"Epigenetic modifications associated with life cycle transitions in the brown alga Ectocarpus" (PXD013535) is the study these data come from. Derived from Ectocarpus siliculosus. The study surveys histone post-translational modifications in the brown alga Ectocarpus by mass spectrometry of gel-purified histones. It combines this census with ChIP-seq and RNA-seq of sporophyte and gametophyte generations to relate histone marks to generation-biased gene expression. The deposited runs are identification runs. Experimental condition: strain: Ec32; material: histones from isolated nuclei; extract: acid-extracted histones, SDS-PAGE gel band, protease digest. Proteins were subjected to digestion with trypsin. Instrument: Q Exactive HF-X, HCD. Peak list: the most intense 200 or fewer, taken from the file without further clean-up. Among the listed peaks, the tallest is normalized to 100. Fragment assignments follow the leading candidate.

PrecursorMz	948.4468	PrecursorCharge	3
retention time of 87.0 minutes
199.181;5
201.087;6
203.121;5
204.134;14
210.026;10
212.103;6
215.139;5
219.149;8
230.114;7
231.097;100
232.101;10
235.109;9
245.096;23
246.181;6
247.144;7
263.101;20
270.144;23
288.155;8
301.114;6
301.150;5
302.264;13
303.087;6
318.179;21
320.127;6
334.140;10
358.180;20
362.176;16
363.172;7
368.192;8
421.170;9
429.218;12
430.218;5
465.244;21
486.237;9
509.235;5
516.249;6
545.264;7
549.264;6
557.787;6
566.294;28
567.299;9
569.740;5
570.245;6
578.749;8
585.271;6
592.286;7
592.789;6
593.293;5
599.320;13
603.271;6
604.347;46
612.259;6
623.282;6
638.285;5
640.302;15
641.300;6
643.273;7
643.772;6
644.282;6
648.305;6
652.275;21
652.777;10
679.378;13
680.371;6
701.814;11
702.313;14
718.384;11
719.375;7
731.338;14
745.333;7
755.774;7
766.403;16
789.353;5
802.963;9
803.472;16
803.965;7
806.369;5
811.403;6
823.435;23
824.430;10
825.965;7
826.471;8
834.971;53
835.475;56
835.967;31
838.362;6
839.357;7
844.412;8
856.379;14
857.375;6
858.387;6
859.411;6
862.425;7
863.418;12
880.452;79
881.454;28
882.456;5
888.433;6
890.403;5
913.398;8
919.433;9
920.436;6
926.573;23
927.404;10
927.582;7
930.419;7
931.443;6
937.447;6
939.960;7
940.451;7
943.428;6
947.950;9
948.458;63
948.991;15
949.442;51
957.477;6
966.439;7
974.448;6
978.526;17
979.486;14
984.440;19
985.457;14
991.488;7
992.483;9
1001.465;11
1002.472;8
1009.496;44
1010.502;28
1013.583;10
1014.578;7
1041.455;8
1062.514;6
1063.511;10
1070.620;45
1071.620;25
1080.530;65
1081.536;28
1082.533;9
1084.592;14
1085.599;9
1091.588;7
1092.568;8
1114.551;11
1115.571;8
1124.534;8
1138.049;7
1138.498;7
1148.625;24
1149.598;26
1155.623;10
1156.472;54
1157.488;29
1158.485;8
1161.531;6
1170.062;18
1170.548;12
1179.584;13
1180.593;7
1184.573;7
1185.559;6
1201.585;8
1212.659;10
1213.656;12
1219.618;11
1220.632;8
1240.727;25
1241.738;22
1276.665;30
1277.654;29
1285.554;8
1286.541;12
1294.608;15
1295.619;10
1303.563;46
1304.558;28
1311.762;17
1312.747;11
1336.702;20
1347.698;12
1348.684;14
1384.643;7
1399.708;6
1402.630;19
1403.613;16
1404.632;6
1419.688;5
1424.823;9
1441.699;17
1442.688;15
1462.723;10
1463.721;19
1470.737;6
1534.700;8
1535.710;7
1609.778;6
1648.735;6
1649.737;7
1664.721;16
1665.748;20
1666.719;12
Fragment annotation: y2 (204.13), GAGD internal (301.11), y3-NH3 (301.15), y3 (318.18), GDF internal (320.13), b4 (368.19), y4 (465.24), y5-NH3 (549.26), y5 (566.29), y5+i (567.30), b7-NH3 (623.28), b7 (640.30), b7+i (641.30), y6 (679.38), y7 (766.40), y8 (823.44), b9-H2O (838.36), b9-NH3 (839.36), y16^2 (844.41), b9 (856.38), y9-H2O (862.43), y9-NH3 (863.42), y9 (880.45), y9+i (881.45), y9+2i (882.46), b10 (913.40), b11-H2O (966.44), b11 (984.44), y20-H2O^2 (985.46), y10-H2O (991.49), y10-NH3 (992.48), y10 (1009.50), y10+i (1010.50), b12 (1041.46), y11-H2O (1062.51), y11-NH3 (1063.51), y11 (1080.53), y11+i (1081.54), y11+2i (1082.53), b13-H2O (1138.50), b13 (1156.47), y12 (1179.58), y12+i (1180.59), b14-H2O (1285.55), b14-NH3 (1286.54), y13 (1294.61), y13+i (1295.62), b14 (1303.56), b14+i (1304.56), b15 (1402.63), y14 (1441.70), b17 (1664.72)
Sequences that fit: {"VGPNSGQSEGAGDFVFDVAEGGSLTFNGK": 0.99}
Molecular formula: C123H183N33O45
Calculated monoisotopic mass: 2842.3046 Da
Error: +4.9 ppm
Share of listed intensity explained: 32%
Cleavages seen: 21 of 28
From protein: Uncharacterized protein (Esi_0115_0034, D7FHY2)
Position in protein: 105-133
Probably co-isolated: SSIFDAGAGIM(ox)LNPNFVK (2+), giving y2 (246.18), b3 (288.16), y5 (604.35), y6 (718.38), b9 (806.37), y9 (1091.59), y12 (1276.67)